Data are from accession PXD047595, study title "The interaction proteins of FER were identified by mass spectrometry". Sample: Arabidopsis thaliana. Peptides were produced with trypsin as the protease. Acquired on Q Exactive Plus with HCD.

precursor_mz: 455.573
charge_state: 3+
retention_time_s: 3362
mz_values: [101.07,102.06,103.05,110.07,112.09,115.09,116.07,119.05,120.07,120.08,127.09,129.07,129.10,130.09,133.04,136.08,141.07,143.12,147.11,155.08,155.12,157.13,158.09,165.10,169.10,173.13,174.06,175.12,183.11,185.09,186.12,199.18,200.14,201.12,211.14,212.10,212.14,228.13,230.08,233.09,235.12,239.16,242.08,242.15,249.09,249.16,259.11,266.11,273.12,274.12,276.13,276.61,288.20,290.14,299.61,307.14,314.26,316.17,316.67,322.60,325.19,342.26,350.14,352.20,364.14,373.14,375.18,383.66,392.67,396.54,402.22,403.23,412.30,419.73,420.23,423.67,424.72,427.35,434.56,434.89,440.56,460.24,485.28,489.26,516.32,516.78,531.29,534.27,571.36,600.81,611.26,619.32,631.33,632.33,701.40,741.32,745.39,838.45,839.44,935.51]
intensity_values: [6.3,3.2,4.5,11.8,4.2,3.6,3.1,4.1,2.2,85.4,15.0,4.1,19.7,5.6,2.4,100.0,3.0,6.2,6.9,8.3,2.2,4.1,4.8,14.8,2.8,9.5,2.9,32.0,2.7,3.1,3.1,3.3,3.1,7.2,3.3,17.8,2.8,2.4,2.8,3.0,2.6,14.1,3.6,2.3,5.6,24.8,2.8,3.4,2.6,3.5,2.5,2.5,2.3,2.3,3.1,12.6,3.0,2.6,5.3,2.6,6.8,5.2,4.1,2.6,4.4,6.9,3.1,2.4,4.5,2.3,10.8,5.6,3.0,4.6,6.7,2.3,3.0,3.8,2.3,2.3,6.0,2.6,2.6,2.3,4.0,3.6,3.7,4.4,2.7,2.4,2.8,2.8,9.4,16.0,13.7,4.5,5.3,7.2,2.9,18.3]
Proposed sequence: FQGPPHGIQVER [0.99]
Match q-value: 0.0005
Neutral mass: 1363.697 Da
Peak assignments:
101.07 → imm. Q
102.06 → imm. E
110.07 → imm. H
112.09 → imm. R-17
120.08 → imm. F
158.09 → y1-17
175.12 → y1
259.11 → b2-17
276.13 → b2
403.23 → y3
419.73 → y7^2
516.78 → y9^2
531.29 → y4
600.81 → y11-17^2
701.40 → y6
838.45 → y7
935.51 → y8